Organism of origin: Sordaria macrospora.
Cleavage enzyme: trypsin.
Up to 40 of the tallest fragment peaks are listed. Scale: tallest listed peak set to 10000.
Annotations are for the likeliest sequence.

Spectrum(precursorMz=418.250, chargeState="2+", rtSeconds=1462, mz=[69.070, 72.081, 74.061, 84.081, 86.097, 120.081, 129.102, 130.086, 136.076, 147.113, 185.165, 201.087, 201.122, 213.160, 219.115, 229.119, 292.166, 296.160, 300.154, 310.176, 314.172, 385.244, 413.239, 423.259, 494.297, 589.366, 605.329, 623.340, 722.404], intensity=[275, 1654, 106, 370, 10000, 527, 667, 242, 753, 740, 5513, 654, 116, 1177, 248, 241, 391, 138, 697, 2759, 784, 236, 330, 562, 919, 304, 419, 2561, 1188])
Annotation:
- 147.113: y1 +K
- 310.176: y2 +Y
- 423.259: y3 +I
- 494.297: y4 +A
- 623.340: y5 +E
- 722.404: y6 +V
- 213.160: b2 +IV
- 413.239: b4 +EA
- 129.102: y1-H2O
- 130.086: y1-NH3
- 292.166: y2-H2O
- 605.329: y5-H2O
- 185.165: a2
- 385.244: a4
- 201.087: int. EA
- 201.122: int. VE-CO
- 229.119: int. VE
- 296.160: int. EAI-H2O
- 300.154: int. VEA
- 314.172: int. EAI
- 72.081: V immonium
- 84.081: K-NH3 immonium
- 86.097: L/I immonium
- 136.076: Y immonium
ID: IVEAIYK, high, 99%
Mods: none; Elemental formula: C40H66N8O11; Monoisotopic mass: 834.4851 Da; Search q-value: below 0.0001; Protein: Calcium-binding protein NCS-1 (SMACR_01765, A0A8S9A6N4); Location: 124-130; Precursor neutral mass: 834.485 Da